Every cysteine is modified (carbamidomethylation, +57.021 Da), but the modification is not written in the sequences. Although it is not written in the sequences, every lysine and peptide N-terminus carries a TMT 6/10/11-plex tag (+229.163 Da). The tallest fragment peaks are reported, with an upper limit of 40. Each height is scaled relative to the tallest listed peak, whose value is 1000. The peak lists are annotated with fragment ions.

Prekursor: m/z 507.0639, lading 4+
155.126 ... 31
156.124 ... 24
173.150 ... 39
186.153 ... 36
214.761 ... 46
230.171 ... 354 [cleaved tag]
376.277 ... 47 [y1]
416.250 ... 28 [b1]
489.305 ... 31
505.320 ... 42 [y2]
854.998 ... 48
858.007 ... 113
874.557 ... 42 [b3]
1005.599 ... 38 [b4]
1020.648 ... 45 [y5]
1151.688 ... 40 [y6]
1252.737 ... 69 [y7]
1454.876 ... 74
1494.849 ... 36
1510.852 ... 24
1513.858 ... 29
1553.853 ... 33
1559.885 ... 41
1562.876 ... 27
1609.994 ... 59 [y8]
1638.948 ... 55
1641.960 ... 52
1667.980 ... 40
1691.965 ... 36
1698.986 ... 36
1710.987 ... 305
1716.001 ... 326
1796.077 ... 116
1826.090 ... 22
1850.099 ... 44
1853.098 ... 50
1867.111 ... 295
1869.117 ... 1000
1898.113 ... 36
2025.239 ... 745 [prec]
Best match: WKTMSAKEK
How sure: 90%
Elemental formula: C81[13C]16H161N17[15N]4O22S; Bonds covered: 6 of 8; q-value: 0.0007; Order not fixed by the main ion series: S5-K7

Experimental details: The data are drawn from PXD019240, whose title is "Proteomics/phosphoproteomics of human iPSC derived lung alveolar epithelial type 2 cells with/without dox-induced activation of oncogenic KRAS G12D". The analysed material came from Homo sapiens. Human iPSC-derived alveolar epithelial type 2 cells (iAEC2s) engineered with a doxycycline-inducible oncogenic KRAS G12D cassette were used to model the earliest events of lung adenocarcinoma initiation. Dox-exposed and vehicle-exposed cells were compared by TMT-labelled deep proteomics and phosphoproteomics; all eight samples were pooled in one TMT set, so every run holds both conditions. enzyme=trypsin. MS used: Q Exactive HF-X. The peak lists were processed by MaxQuant, which moves fragments of known charge to their 1+ m/z.